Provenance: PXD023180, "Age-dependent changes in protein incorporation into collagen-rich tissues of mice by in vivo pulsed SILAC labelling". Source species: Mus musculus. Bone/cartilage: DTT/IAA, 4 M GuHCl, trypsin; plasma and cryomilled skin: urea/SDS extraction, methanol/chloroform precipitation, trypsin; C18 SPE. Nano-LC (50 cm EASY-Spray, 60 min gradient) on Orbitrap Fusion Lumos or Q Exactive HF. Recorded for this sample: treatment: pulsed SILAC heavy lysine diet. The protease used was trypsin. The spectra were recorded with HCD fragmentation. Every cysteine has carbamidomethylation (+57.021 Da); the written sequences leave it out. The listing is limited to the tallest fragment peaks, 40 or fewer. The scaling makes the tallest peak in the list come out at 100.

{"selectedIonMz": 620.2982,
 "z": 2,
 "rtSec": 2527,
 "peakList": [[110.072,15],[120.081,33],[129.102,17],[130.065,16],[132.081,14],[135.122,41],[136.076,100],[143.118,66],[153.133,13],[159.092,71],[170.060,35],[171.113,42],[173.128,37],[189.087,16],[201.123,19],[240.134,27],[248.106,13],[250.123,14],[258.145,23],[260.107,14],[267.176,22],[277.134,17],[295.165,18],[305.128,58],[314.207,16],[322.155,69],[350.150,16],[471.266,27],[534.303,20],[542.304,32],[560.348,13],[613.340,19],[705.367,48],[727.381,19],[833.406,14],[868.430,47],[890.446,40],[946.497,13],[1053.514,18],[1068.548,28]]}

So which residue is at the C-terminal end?
Lysine, i.e. K.

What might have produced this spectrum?
WYYNAAGFNK(+6.02)
P(correct): 0.99

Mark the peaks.
Y immonium (136.08); W immonium (159.09); a2 (322.16); y1-H2O (135.12); y8 (890.45); F immonium (120.08); y5 (542.30); y4 (471.27); y2 (267.18); y7 (727.38); y6 (613.34); y9 (1053.51); b2 (350.15); y1 (153.13)

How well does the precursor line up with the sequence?
The calculated value is m/z 620.2981, and the resulting error is +0.2 ppm.

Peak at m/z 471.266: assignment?
The signal at m/z 471.266 is annotated y4: the last 4 residues (GFNK), charge 1+.

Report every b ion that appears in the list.
b2.